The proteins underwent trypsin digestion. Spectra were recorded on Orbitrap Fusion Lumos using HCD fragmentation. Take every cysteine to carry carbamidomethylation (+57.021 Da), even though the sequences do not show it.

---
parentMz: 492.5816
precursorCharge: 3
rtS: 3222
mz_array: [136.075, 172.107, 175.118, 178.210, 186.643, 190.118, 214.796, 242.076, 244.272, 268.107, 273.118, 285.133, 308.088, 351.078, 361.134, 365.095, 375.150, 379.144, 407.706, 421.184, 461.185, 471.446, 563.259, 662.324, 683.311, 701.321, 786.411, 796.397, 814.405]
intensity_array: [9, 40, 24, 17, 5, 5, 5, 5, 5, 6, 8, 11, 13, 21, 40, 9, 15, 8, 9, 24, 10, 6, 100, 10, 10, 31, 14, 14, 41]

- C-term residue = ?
  Arginine, i.e. R.

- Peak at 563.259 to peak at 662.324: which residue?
  The interval measures 99.065 and matches valine (V), residue mass 99.068.

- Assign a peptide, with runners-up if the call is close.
  FHSITDLVAAMDR [99%]

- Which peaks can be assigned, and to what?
  y(1): 175.118
y(3): 421.184
y(5): 563.259
y(6): 662.324
b(2): 285.133
b(6): 701.321
b(7): 814.405
b(7) 2+: 407.706
y(2)-NH3: 273.118
b(6)-H2O: 683.311
b(7)-H2O: 796.397
a(7): 786.411